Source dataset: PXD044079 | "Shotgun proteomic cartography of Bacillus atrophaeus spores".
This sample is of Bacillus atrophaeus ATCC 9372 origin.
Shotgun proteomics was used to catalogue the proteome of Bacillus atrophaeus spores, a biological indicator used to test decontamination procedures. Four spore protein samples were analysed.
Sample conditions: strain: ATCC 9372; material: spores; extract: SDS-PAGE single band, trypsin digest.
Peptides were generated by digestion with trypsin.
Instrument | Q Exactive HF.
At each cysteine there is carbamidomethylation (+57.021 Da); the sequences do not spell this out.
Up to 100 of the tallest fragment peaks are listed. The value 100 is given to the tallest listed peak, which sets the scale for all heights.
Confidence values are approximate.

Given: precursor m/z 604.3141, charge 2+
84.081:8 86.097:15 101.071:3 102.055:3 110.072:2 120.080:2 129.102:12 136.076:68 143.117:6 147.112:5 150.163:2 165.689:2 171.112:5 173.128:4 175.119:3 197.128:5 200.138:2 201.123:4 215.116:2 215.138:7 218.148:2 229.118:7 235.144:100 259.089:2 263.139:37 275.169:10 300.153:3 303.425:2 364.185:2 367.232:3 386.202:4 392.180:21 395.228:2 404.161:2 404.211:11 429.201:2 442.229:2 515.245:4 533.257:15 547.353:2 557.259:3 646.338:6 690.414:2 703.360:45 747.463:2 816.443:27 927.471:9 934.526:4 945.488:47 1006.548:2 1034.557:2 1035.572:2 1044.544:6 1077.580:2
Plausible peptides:
  YVEIGIEEGAK (prob. 0.99)
Molecular formula: C54H86N12O19
Calculated mass: 1206.6132 Da
Explained intensity: 88%
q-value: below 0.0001
From protein: Betaine-aldehyde dehydrogenase (BATR1942_13345, A0ABM5M0A5)
Protein positions: 337-347
Observed mass: 1206.614 Da
Stretches of unproven order: none
Marked peaks: 84.081 (imm(K-NH3)); 86.097 (imm(L/I)); 102.055 (imm(E)); 129.102 (y1-H2O); 136.076 (imm(Y)); 143.117 (internal IG-CO); 147.112 (y1); 171.112 (internal IG); 200.138 (y2-H2O); 201.123 (y2-NH3); 218.148 (y2); 229.118 (internal VE); 235.144 (a2); 263.139 (b2); 275.169 (y3); 300.153 (internal EIG); 364.185 (a3); 386.202 (y4-H2O); 392.180 (b3); 404.211 (y4); 515.245 (y5-H2O); 533.257 (y5); 646.338 (y6); 703.360 (y7); 816.443 (y8); 927.471 (y9-H2O); 945.488 (y9); 1044.544 (y10)